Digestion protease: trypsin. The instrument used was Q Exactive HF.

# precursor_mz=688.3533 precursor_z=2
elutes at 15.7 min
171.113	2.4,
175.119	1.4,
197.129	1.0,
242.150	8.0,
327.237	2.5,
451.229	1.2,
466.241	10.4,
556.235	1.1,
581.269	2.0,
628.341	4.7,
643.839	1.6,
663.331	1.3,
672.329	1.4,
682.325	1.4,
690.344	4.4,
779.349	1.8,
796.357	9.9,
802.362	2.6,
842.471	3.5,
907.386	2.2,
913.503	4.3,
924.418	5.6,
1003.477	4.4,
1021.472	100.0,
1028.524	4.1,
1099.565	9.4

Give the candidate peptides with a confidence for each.
LGAIPQNTN[Deamidated]YQR, high

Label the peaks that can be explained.
171.11 [b2+]; 175.12 [y1+]; 242.15 [b3+]; 466.24 [y3+]; 556.24 [internal PQNTN[Deamidated]]; 581.27 [y4+]; 796.36 [y6+]; 907.39 [y7-NH3+]; 924.42 [y7+]; 1021.47 [y8+]

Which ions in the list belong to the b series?
b2 and b3.

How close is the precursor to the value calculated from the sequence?
The error is +2.1 ppm, given a calculated m/z of 688.3519.

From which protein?
Pherophorin domain-containing protein (CHLRE_06g258800v5, A0A2K3DMI5), residues 578 to 589 (shared; other genes: 1).

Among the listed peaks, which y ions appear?
y1, y3, y4, y6, y7 and y8.